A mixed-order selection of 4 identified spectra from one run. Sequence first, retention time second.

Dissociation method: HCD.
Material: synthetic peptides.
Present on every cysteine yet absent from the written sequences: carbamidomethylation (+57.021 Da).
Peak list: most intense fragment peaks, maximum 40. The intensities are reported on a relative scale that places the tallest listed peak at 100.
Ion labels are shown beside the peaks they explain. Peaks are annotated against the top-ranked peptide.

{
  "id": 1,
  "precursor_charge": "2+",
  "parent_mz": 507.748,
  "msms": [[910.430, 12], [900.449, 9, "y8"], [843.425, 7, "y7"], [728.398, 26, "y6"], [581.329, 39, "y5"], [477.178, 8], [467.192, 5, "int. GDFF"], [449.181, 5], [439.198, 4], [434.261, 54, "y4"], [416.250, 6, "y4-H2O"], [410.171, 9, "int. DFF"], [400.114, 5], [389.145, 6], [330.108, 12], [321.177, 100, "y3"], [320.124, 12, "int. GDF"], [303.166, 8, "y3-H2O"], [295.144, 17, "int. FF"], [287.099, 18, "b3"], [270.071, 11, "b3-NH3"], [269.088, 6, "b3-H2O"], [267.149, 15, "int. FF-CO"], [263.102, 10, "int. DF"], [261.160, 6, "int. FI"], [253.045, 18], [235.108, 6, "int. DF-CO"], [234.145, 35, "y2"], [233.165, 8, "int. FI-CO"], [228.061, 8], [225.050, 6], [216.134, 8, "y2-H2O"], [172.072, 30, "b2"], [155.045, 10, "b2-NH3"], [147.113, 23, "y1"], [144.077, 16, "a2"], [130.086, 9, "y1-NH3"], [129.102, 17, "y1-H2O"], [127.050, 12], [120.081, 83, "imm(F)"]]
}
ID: NGDFFISSK (near certain, 99%)
Eluted at 34.6 min

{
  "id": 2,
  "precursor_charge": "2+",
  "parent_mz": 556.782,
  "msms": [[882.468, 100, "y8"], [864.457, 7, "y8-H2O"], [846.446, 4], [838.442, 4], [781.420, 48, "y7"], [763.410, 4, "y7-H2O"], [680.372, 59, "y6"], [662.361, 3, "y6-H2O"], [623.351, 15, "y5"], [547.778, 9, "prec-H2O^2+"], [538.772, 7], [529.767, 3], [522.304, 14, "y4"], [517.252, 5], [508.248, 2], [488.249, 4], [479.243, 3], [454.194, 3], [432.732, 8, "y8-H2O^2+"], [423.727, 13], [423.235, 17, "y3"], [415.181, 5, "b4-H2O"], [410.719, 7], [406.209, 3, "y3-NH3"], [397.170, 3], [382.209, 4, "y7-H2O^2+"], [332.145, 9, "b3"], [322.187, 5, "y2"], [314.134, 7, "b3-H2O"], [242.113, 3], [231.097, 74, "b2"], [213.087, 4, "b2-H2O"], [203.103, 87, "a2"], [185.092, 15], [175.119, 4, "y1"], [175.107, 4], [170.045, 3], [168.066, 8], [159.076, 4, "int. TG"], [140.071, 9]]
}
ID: TETTGTVTFR (near certain, 99%)
Eluted at 25.7 min

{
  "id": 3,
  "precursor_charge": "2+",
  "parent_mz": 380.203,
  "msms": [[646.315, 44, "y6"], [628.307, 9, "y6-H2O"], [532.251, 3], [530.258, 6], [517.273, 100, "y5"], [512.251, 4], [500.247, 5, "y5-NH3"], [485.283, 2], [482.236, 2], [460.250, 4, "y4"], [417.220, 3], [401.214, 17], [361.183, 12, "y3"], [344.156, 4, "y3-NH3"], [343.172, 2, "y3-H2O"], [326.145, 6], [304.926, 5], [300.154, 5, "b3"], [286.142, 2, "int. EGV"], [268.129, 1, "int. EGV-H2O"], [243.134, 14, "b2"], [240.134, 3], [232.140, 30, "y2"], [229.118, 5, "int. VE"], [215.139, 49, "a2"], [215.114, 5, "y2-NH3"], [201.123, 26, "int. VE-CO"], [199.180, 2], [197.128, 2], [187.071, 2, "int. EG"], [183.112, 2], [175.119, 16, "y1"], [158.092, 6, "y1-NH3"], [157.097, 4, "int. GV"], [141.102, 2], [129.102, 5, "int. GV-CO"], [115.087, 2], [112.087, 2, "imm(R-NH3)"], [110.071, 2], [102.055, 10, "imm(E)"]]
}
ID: LEGVEGR (near certain, 99%)
Eluted at 17.6 min

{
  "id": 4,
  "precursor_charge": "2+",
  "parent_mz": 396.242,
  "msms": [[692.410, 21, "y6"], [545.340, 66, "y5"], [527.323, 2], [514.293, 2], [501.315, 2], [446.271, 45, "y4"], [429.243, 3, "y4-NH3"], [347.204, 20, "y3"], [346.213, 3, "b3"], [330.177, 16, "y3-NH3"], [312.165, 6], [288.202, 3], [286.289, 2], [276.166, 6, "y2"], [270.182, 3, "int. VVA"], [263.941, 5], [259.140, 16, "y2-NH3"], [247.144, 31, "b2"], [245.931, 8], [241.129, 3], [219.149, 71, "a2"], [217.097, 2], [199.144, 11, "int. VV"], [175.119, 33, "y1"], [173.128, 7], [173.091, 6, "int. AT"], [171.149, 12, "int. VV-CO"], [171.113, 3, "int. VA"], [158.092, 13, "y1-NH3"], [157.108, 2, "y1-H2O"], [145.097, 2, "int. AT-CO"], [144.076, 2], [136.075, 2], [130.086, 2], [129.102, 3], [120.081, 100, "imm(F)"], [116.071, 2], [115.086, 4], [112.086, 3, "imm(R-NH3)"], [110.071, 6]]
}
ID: VFVVATR (near certain, 99%)
Eluted at 29.5 min